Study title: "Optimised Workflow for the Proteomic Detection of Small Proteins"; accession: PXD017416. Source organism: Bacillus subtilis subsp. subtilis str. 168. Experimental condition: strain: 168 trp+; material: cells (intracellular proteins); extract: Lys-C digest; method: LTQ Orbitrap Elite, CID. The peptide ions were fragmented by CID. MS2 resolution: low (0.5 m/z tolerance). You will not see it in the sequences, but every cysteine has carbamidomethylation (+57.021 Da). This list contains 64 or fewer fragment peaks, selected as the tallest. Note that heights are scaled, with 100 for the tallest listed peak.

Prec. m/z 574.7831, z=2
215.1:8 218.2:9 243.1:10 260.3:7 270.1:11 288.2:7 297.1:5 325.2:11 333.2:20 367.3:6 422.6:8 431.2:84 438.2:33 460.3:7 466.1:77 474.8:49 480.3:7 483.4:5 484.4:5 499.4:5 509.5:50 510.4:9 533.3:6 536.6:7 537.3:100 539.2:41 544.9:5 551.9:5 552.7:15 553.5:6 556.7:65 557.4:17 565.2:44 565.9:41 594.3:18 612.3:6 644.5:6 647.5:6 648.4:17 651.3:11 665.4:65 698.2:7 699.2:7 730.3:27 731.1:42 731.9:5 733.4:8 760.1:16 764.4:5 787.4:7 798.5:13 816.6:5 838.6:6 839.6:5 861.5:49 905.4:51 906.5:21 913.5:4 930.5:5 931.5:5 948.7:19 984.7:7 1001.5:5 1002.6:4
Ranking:
- EASPVQGFDAK (confidence 0.99)
Chemical formula: C50H77N13O18
Explained intensity: 41%
Backbone bonds with an ion: 8 of 10
Precursor neutral mass: 1147.552 Da
Termini: one end was not made by the enzyme
Fragment assignments: 218.2 -> y2, 270.1 -> b3-H2O, 288.2 -> b3, 333.2 -> y3, 367.3 -> b4-H2O, 431.2 -> y8++, 474.8 -> y9++, 480.3 -> y4, 484.4 -> b5, 537.3 -> y5, 594.3 -> b6-H2O, 612.3 -> b6, 648.4 -> y6-NH3, 651.3 -> b7-H2O, 665.4 -> y6, 764.4 -> y7, 816.6 -> b8, 861.5 -> y8, 913.5 -> b9-H2O, 930.5 -> y9-H2O, 948.7 -> y9, 1001.5 -> y10-H2O